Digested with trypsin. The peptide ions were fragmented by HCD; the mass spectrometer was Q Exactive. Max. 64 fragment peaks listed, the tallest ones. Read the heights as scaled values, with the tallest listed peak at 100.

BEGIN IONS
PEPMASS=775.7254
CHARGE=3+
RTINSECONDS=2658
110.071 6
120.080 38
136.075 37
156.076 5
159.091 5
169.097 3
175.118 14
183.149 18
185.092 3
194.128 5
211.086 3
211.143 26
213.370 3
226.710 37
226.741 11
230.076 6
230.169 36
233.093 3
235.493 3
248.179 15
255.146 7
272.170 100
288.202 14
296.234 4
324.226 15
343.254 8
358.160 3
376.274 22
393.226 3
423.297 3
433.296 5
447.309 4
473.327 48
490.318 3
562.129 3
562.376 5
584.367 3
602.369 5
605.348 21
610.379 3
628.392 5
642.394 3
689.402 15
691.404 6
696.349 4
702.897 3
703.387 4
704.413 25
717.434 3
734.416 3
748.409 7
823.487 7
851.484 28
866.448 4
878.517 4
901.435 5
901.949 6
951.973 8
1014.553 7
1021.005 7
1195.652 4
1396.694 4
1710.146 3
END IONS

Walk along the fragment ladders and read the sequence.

For the precursor at m/z 775.7254 in charge state 3+, the neutral mass is 2324.154 Da.

y ions read from the C-terminal end; the starting point is water plus a proton (19.018):
y1 376.274: +357.256 = K(+229.16)
y2 473.327: +97.053 = P
y3 602.369: +129.042 = E
y4 689.402: +87.033 = S
The gap from the last y ion to the whole peptide (MH+) is 1635.76, which corresponds to an unread stretch

b-ion series, N-terminus onward, starting at 1.007 (a proton):
b1 343.254: +342.247 = L/I with the terminal +229.16
b2 490.318: +147.064 = F
b3 605.348: +115.030 = D
b4 704.413: +99.065 = V
b5 851.484: +147.071 = F
b6 1014.553: +163.069 = Y

Across the two ladders, b 1014.553 to the complement of y 689.402: 622.21 = an unread stretch

These steps get as far as (tmt)-LFDVFY(622.21 Da)SEPK(tmt), leaving the gaps open. Each L may be isoleucine.

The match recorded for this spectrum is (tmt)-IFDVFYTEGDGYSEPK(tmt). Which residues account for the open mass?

- TEGDGY: calculated 622.223, observed 622.21
The whole peptide comes to 2324.162 Da, against 2324.154 measured.

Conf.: very strong, 99%
Peaks accounted for:
473.327 → y2
120.080 → imm(F)
136.075 → imm(Y)
230.169 → cleaved tag
851.484 → b5
704.413 → b4
376.274 → y1
605.348 → b3
689.402 → y4
343.254 → b1
1014.553 → b6
823.487 → a5
230.076 → internal-GDG
602.369 → y3
584.367 → y3-H2O
490.318 → b2